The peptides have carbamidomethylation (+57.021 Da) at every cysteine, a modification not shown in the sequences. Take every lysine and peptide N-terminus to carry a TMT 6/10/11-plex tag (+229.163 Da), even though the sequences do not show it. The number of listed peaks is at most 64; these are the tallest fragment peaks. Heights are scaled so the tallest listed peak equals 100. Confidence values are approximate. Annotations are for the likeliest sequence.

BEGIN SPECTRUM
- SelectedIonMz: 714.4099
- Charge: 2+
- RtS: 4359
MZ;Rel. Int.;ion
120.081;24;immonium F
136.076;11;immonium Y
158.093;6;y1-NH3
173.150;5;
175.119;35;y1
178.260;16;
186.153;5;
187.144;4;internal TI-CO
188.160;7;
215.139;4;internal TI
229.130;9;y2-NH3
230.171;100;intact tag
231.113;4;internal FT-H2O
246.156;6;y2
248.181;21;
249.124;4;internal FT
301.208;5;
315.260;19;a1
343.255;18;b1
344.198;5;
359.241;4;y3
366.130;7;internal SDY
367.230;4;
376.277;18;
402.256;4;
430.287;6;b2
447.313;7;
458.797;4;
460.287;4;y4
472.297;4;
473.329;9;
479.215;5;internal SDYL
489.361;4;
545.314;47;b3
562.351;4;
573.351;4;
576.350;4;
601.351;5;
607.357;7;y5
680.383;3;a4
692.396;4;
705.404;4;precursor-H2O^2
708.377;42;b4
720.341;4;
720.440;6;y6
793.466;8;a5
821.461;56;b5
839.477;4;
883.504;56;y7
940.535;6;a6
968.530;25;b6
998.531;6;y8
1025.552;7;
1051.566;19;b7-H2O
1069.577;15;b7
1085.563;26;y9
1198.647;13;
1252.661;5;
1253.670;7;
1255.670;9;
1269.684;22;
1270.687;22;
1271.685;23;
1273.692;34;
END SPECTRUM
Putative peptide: LSDYLFTIAR, firm
Modified residues: only the fixed ones
Formula: C64[13C]4H107N14[15N]O18
Calculated monoisotopic mass: 1426.8023 Da
Precursor mass error: +2.1 ppm
Share of listed intensity explained: 67%
Bond coverage: 9 of 9
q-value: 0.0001
Taxon: Cricetulus griseus
Order not fixed by the main ion series: none

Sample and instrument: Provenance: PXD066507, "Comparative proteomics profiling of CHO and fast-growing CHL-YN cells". The sample is from Cricetulus griseus. Sample details: tmt channels: CHO-K1-IgG cells, CHL-YN-IgG cells, lung tissue (triplicates); fraction: 24. Cleaved with trypsin. Peptides were fragmented with HCD and the spectra were recorded on Orbitrap Fusion Lumos.